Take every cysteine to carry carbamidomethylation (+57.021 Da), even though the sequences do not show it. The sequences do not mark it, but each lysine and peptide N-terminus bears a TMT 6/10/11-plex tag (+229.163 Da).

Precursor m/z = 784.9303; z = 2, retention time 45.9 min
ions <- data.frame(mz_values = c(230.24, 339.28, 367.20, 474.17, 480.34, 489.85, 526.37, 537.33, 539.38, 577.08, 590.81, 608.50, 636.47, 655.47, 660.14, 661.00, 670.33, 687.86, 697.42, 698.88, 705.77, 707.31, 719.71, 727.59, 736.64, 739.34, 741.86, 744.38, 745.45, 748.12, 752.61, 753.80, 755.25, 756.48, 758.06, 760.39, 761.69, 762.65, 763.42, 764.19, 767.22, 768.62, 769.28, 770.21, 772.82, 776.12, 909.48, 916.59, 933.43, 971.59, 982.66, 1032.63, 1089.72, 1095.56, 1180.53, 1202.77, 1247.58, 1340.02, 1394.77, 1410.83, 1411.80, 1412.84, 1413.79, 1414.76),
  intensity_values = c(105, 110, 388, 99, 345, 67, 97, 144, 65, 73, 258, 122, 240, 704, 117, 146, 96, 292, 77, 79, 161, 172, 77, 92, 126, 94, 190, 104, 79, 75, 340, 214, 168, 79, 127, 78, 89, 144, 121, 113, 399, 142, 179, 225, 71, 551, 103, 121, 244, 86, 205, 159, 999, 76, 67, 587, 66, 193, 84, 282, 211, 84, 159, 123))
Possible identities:
1. HIGVCISVANNR - 0.50
2. HLGVCISVANNR - 0.50
I/L variants: identical fragment masses.
Peak identities, taking the likeliest candidate:
y10	1089.72
y11	1202.77
precursor-18(2+)	776.12
b1	367.20
b2	480.34
y8	933.43
b4	636.47
y9	1032.63
b3	537.33
a5	768.62
a4	608.50
y8-17	916.59
a1	339.28
b6	909.48
y4	474.17
b11	1394.77
b8	1095.56
b7-18(2+)	489.85
b8-18(2+)	539.38

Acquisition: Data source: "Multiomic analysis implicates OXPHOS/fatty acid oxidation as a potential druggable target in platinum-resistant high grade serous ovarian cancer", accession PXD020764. The sample under study is from Homo sapiens. The sample: material: cells; health: high grade serous ovarian cancer; extract: acetyl-lysine peptide enrichment (acetylome); multiplexed conditions: cell line pairs (platinum-sensitive and resistant), carboplatin 8 h, 24 h or vehicle, plus bridge channel. For digestion, trypsin was used. Spectra from Orbitrap Fusion, fragmentation method CID. Fragment masses are of low resolution, good to about 0.5 m/z.